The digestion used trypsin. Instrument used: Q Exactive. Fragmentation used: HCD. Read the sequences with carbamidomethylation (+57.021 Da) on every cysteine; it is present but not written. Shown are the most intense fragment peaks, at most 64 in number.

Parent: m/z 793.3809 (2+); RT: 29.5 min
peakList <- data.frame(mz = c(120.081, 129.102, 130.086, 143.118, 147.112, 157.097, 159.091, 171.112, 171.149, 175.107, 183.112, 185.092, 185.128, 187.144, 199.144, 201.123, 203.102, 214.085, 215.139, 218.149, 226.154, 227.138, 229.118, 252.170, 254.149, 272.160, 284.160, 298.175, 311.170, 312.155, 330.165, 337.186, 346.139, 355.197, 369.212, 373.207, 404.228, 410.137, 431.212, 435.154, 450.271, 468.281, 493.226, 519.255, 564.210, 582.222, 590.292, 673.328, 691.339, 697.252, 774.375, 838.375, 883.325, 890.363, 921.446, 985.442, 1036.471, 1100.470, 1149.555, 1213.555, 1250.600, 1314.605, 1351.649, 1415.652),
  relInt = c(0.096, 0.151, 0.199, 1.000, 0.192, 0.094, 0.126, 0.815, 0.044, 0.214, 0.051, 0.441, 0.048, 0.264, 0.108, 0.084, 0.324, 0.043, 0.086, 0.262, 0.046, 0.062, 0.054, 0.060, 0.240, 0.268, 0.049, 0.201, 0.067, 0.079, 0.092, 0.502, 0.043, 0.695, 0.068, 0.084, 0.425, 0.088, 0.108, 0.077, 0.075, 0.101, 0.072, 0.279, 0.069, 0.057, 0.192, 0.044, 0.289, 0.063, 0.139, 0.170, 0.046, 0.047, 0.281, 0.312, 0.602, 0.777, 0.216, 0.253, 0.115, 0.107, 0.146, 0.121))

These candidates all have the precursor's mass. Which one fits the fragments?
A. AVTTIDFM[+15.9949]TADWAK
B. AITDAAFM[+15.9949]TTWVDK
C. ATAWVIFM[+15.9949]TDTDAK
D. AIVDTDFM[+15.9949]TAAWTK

Option A.

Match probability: 0.99
Ion assignments:
imm F: 120.081
y(1)-H2O: 129.102
y(1)-NH3: 130.086
a(2): 143.118
y(1): 147.112
imm W: 159.091
b(2): 171.112
int TT-CO: 175.107
int TT-H2O: 185.092
int TI-CO: 187.144
y(2)-NH3: 201.123
int TT: 203.102
int TI: 215.139
y(2): 218.149
int ID: 229.118
b(3)-H2O: 254.149
b(3): 272.160
int TID-H2O: 312.155
int TID: 330.165
b(4)-H2O: 355.197
b(4): 373.207
y(3): 404.228
int DFM[+15.9949]: 410.137
int TTID: 431.212
int M[+15.9949]TAD: 435.154
b(5)-H2O: 468.281
y(8)++: 493.226
y(4): 519.255
y(5): 590.292
y(6)-H2O: 673.328
y(6): 691.339
y(7)-CH4SO: 774.375
y(7): 838.375
y(8)-CH4SO: 921.446
y(8): 985.442
y(9)-CH4SO: 1036.471
y(9): 1100.470
y(10)-CH4SO: 1149.555
y(10): 1213.555
y(11)-CH4SO: 1250.600
y(11): 1314.605
y(12)-CH4SO: 1351.649
y(12): 1415.652